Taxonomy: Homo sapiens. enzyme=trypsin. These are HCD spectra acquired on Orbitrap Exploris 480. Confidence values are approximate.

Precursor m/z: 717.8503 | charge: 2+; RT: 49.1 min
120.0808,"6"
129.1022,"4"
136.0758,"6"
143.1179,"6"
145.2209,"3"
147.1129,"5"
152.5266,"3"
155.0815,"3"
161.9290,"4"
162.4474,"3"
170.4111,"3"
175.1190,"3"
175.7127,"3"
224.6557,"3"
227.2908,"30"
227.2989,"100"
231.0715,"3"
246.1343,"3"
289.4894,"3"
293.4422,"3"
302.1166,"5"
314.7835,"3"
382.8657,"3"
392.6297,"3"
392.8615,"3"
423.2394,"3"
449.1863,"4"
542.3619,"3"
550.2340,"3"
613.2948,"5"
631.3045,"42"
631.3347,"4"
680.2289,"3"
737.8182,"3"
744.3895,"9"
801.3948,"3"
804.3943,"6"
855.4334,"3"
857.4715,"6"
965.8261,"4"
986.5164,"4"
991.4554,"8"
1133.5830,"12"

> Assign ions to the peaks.
147.11  y1 +K
631.30  y6
744.39  y7 +L
857.47  y8 +L
986.52  y9 +E
1133.58  y10 +F
155.08  b2 +GP
302.12  b3 +M(+15.99)
449.19  b4 +F
804.39  b7 +ELL
129.10  y1-H2O
613.29  y6-H2O
120.08  Imm-F

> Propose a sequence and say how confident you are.
GPM(+15.99)FELLPGESNK - 0.99

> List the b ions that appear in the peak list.
b2, b3, b4 and b7.

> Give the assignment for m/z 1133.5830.
mz=1133.5830; ion=y10; description=the last 10 residues (FELLPGESNK), charge 1+